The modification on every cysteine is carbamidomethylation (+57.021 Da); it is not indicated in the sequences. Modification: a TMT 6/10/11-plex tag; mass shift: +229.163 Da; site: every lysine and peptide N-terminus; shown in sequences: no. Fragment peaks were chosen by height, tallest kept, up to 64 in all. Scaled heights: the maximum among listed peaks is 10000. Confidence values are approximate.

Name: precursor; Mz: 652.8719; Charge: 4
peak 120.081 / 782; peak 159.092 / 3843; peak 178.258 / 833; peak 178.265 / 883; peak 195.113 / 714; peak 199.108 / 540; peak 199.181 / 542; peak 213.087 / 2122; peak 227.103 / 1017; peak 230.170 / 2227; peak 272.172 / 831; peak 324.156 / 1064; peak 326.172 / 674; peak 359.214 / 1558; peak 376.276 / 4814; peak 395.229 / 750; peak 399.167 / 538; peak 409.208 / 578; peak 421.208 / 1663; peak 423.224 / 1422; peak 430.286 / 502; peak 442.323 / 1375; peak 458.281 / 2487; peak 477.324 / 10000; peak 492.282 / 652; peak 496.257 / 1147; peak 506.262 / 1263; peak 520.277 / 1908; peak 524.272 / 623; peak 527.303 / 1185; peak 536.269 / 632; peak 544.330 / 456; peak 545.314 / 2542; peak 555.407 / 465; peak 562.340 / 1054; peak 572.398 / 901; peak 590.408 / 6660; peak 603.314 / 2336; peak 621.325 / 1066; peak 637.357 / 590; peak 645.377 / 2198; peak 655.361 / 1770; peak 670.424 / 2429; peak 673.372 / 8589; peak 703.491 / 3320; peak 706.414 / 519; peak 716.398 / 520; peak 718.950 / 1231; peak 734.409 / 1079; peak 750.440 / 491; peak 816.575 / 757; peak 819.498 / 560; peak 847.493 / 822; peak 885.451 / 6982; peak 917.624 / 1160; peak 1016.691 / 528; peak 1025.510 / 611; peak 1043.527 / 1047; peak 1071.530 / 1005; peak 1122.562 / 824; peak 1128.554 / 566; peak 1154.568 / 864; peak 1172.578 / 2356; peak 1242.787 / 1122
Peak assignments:
- 376.276: y1 +K
- 477.324: y2 +T
- 590.408: y3 +L
- 703.491: y4 +L
- 816.575: y5 +L
- 917.624: y6 +T
- 1016.691: y7 +V
- 1242.787: y9 +PE
- 670.424: y10++ +P
- 718.950: y11++ +P
- 359.214: b1 +E
- 458.281: b2 +V
- 545.314: b3 +S
- 673.372: b4 +Q
- 885.451: b6 +PD
- 1071.530: b7 +W
- 1172.578: b8 +T
- 572.398: y3-H2O
- 527.303: b3-H2O
- 655.361: b4-H2O
- 1154.568: b8-H2O
- 430.286: a2
- 645.377: a4
- 195.113: int. PP
- 199.108: int. TP
- 213.087: int. PD
- 227.103: int. PE
- 324.156: int. PPE
- 326.172: int. PEV
- 399.167: int. PDW
- 421.208: int. PPPE
- 423.224: int. PPEV
- 520.277: int. PPPEV
- 524.272: int. PPEVT
- 621.325: int. PPPEVT
- 637.357: int. PPEVTL
- 159.092: imm(W)
- 230.170: tag ion
Match: EVSQPDWTPPPEVTLLLTK
Confidence in the match: 0.99
PTMs: only the fixed ones
Chemical formula: C115[13C]8H196N24[15N]2O35

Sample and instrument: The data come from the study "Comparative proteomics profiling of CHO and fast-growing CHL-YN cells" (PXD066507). Sample species: Cricetulus griseus. Digestion enzyme: trypsin. Acquired on Orbitrap Fusion Lumos with HCD.